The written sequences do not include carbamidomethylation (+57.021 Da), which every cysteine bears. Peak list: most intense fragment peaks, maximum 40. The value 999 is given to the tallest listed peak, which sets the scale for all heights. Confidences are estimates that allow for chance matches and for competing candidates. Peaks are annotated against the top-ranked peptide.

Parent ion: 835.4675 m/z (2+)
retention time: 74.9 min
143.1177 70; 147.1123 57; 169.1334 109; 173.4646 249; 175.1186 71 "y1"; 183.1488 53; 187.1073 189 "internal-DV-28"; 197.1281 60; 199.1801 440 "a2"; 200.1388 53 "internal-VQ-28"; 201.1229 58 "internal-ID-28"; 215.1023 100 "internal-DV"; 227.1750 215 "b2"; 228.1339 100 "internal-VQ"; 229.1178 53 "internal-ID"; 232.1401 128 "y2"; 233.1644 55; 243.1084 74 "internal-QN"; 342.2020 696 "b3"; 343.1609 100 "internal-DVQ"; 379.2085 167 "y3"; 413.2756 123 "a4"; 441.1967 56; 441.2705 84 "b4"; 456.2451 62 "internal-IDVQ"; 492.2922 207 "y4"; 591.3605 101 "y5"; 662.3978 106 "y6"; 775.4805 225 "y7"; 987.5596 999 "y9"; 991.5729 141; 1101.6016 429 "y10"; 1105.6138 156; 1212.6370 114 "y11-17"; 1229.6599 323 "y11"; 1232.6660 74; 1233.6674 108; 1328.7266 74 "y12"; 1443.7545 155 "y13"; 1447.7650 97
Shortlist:
#1 LIDVQNPDLAVIFGR - 99%
Modified residues: none
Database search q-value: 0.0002
Observed mass: 1668.920 Da

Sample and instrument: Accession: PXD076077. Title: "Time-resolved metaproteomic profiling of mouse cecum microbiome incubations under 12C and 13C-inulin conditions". Cleavage enzyme: trypsin. The peptide ions were fragmented by HCD; the mass spectrometer was Orbitrap Fusion.